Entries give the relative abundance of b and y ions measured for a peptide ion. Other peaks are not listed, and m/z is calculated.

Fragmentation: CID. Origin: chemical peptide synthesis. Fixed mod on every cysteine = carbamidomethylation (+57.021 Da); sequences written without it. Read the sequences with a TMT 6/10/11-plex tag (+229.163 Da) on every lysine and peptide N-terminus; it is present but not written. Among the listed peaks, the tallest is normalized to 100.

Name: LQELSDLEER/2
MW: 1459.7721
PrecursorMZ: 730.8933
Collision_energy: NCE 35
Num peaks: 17
304.162 28 y(2)+
343.254 9 b(1)+
433.204 1 y(3)+
471.313 9 b(2)+
546.288 72 y(4)+
600.355 26 b(3)+
661.315 3 y(5)+
713.440 12 b(4)+
748.347 6 y(6)+
800.472 7 b(5)+
861.431 18 y(7)+
915.498 100 b(6)+
990.474 9 y(8)+
1028.583 15 b(7)+
1118.532 16 y(9)+
1157.625 47 b(8)+
1286.668 17 b(9)+

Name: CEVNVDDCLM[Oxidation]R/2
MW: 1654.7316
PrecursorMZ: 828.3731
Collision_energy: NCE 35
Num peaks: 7
519.243 14 b(2)+
595.269 43 y(4)+
618.312 14 b(3)+
710.296 43 y(5)+
732.355 14 b(4)+
946.450 100 b(6)+
1061.477 86 b(7)+

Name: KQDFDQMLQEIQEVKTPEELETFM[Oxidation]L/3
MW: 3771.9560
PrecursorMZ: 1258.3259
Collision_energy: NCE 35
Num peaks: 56
415.760 5 b(3)++
426.206 2 y(3)+
489.295 2 b(4)++
527.253 2 y(4)+
546.808 19 b(5)++
587.428 5 b(1)+
610.837 5 b(6)++
656.296 1 y(5)+
676.358 7 b(7)++
715.487 4 b(2)+
732.900 15 b(8)++
769.380 2 y(6)+
791.915 2 y(11)++
796.929 14 b(9)++
830.514 14 b(3)+
841.450 2 y(12)++
861.450 34 b(10)++
898.423 1 y(7)+
905.971 2 y(13)++
917.992 37 b(11)++
970.000 14 y(14)++
977.582 4 b(4)+
982.022 28 b(12)++
1027.465 4 y(8)+
1046.543 30 b(13)++
1091.064 2 y(16)++
1092.609 23 b(5)+
1096.077 42 b(14)++
1124.518 27 y(9)+
1155.093 4 y(17)++
1211.635 2 y(18)++
1220.668 7 b(6)+
1225.566 25 y(10)+
1274.706 59 b(15)++
1277.155 3 y(19)++
1325.230 100 b(16)++
1341.184 1 y(20)++
1351.708 6 b(7)+
1373.756 1 b(17)++
1438.278 16 b(18)++
1464.792 8 b(8)+
1502.799 11 b(19)++
1529.746 2 y(23)++
1559.341 13 b(20)++
1582.824 16 y(11)+
1592.851 5 b(9)+
1593.775 4 y(24)++
1623.862 46 b(21)++
1674.386 14 b(22)++
1681.892 7 y(12)+
1721.893 5 b(10)+
1747.920 17 b(23)++
1810.935 3 y(13)+
1834.977 6 b(11)+
1938.993 3 y(14)+
1963.036 2 b(12)+

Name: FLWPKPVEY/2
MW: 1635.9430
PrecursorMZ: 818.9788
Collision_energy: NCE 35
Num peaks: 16
377.239 31 b(1)+
490.323 53 b(2)+
507.245 7 y(4)+
565.860 33 b(5)++
574.321 2 y(7)++
614.386 3 b(6)++
630.863 1 y(8)++
663.921 32 b(7)++
676.402 60 b(3)+
728.442 77 b(8)++
773.455 3 b(4)+
864.503 8 y(5)+
961.556 100 y(6)+
1130.713 12 b(5)+
1147.635 37 y(7)+
1260.719 15 y(8)+

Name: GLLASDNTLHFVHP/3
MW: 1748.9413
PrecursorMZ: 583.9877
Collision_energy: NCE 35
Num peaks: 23
253.130 2 y(2)+
318.666 2 y(5)++
352.198 1 y(3)+
375.208 2 y(6)++
400.276 3 b(2)+
425.732 3 y(7)++
482.754 13 y(8)++
499.266 7 y(4)+
513.360 13 b(3)+
540.267 9 y(9)++
626.348 20 b(10)++
636.325 14 y(5)+
671.429 3 b(5)+
675.844 1 y(12)++
699.883 31 b(11)++
749.409 100 y(6)+
786.456 15 b(6)+
817.946 76 b(13)++
850.457 3 y(7)+
900.499 2 b(7)+
964.500 1 y(8)+
1001.547 3 b(8)+
1114.631 4 b(9)+

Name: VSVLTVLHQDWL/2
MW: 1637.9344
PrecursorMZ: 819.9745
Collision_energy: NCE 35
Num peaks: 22
329.239 2 b(1)+
406.208 2 y(6)++
416.271 2 b(2)+
515.339 4 b(3)+
539.845 6 b(8)++
561.267 3 y(4)+
562.809 1 y(9)++
603.874 18 b(9)++
612.343 1 y(10)++
628.423 7 b(4)+
661.388 100 b(10)++
698.326 17 y(5)+
729.471 10 b(5)+
754.427 49 b(11)++
811.410 11 y(6)+
828.539 12 b(6)+
910.478 2 y(7)+
941.623 34 b(7)+
1011.526 2 y(8)+
1078.682 10 b(8)+
1124.610 2 y(9)+
1310.710 2 y(11)+

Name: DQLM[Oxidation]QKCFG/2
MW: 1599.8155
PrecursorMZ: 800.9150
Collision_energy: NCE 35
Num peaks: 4
345.197 50 b(1)+
689.865 100 b(7)++
740.396 50 y(4)+
763.399 100 b(8)++

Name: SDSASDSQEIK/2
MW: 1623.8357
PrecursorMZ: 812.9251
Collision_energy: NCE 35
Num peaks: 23
317.202 5 b(1)+
376.276 32 y(1)+
432.229 37 b(2)+
474.764 3 y(6)++
489.360 32 y(2)+
519.261 7 b(3)+
590.298 13 b(4)+
597.314 6 y(9)++
618.402 4 y(3)+
654.828 5 y(10)++
677.330 7 b(5)+
746.461 2 y(4)+
792.357 100 b(6)+
833.493 62 y(5)+
879.389 5 b(7)+
948.520 12 y(6)+
1007.448 9 b(8)+
1035.552 9 y(7)+
1106.589 5 y(8)+
1136.490 35 b(9)+
1193.621 37 y(9)+
1249.575 20 b(10)+
1308.648 10 y(10)+

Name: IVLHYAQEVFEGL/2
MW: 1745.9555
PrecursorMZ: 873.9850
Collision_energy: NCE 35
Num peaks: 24
343.254 2 b(1)+
442.323 4 b(2)+
463.787 5 b(6)++
465.234 3 y(4)+
527.816 10 b(7)++
555.407 7 b(3)+
564.303 2 y(5)+
592.337 77 b(8)++
641.871 100 b(9)++
692.466 13 b(4)+
693.345 7 y(6)+
702.862 2 y(12)++
715.406 45 b(10)++
779.927 92 b(11)++
808.438 59 b(12)++
821.404 2 y(7)+
855.529 11 b(5)+
926.566 12 b(6)+
1054.625 7 b(7)+
1055.504 6 y(9)+
1183.667 8 b(8)+
1192.563 2 y(10)+
1282.736 15 b(9)+
1404.716 1 y(12)+

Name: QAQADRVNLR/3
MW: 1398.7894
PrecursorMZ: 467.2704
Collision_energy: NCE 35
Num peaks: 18
175.119 14 y(1)+
288.203 5 y(2)+
329.211 100 y(5)++
358.229 14 b(1)+
386.725 3 y(6)++
402.246 17 y(3)+
422.243 3 y(7)++
429.266 21 b(2)+
450.248 21 b(6)++
486.273 2 y(8)++
499.783 5 b(7)++
501.314 25 y(4)+
521.791 9 y(9)++
557.324 44 b(3)+
613.346 27 b(9)++
628.362 6 b(4)+
657.415 3 y(5)+
743.389 38 b(5)+

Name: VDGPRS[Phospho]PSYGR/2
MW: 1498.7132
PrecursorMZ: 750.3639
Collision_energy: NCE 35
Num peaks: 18
232.140 1 y(2)+
329.239 5 b(1)+
377.724 1 b(5)++
395.204 3 y(3)+
444.266 100 b(2)+
482.236 1 y(4)+
501.287 2 b(3)+
528.735 6 y(9)++
579.289 29 y(5)+
586.248 2 y(10)++
634.797 1 b(9)++
663.308 2 b(10)++
754.441 2 b(5)+
921.439 1 b(6)+
999.441 2 y(8)+
1056.462 57 y(9)+
1171.489 3 y(10)+
1325.609 2 b(10)+